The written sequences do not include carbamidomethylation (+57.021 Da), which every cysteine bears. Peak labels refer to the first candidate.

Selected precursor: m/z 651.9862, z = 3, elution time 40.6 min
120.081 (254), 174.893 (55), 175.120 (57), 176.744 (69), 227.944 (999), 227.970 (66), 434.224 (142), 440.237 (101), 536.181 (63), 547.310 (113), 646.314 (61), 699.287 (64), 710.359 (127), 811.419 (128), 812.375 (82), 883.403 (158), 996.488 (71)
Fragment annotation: [(434.22, "y4"), (547.31, "y5 +I"), (710.36, "y6 +Y"), (811.42, "y7 +T"), (699.29, "b6"), (812.38, "b7 +I"), (883.40, "b8 +A"), (996.49, "b9 +L"), (646.31, "parent-NH3^3"), (120.08, "immonium F")]
Best candidate: FQDNHGIALM[+15.9949]TYISEAK [0.99]
Monoisotopic mass: 1952.9302 Da | Error: +3.4 ppm | Cleavages seen: 8 of 16 | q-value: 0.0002 | Measured neutral mass: 1952.937 Da

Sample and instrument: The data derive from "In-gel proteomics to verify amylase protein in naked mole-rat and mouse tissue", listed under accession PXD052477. The study's record names Mus musculus and Heterocephalus glaber. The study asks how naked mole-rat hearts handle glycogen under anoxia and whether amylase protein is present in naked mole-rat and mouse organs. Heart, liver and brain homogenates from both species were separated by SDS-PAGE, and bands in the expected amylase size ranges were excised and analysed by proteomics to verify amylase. Recorded for this sample: extract: in-gel tryptic digest. Enzyme used for proteolysis: trypsin. Fragmentation by HCD; spectra measured on Orbitrap Exploris 480.